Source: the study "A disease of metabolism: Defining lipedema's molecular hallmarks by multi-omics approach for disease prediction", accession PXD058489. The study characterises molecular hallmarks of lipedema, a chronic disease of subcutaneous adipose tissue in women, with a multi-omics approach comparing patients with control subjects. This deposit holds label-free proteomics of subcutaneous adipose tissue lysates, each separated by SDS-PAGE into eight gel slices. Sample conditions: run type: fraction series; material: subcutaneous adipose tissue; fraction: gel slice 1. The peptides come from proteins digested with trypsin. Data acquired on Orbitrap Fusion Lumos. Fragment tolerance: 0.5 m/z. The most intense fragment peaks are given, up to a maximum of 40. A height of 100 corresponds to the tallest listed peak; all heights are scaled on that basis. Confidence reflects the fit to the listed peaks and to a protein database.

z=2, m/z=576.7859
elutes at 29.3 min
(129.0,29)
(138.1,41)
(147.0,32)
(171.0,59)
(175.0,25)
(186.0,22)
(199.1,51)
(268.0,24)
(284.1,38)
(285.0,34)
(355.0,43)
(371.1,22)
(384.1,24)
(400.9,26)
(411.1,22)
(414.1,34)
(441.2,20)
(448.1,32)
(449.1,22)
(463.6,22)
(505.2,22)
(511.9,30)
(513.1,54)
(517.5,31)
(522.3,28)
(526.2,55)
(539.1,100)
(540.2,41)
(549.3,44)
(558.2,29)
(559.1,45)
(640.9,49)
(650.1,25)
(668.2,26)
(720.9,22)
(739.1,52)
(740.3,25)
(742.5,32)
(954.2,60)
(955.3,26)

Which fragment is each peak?
539.1 (y(5)); 954.2 (y(9)); 171.0 (a(2)); 526.2 (y(10)++); 739.1 (y(7)); 199.1 (b(2)); 540.2 (y(5) 13C); 284.1 (y(2)); 414.1 (b(4)); 147.0 (y(1)); 129.0 (y(1)-H2O); 955.3 (y(9) 13C); 668.2 (y(6)); 650.1 (y(6)-H2O); 740.3 (y(7) 13C); 268.0 (b(3)-H2O); 371.1 (y(3))

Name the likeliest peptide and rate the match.
TPSQAEPASHK
Reliability: 0.99
Not ruled out: none